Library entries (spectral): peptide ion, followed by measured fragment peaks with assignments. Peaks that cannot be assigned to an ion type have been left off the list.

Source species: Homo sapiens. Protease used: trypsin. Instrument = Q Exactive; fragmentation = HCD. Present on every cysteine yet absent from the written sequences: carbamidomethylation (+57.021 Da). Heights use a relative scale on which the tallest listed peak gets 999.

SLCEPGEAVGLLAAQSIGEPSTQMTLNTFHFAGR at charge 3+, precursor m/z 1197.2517
133.0428[999] immonium C(cam)
173.1280[776] a2
175.1178[88] y1
201.1228[455] b2
232.1394[128] y2
258.1069[96] internal-GEA
284.1238[345] internal-EPG
284.1965[81] internal-GLL
303.1756[226] y3
355.1602[480] internal-PGEA
361.1528[522] b3
414.1970[81] internal-PSTQ
450.2433[344] y4
490.1897[149] b4
587.3036[331] y5
734.3695[114] y6
835.4141[147] y7
854.4110[266] y15(2+)
854.9132[367] y15(2+)+i
943.4289[66] b9
947.4362[93] y17(2+)
949.4616[197] y8
1062.5353[123] y9
1163.5813[140] y10
1182.5538[78] y22(2+)
1239.0940[48] y23(2+)
1294.6099[101] y11
1324.1428[134] y25(2+)
1707.8116[311] y15
1893.8546[144] y17
Posterior probability: 0.99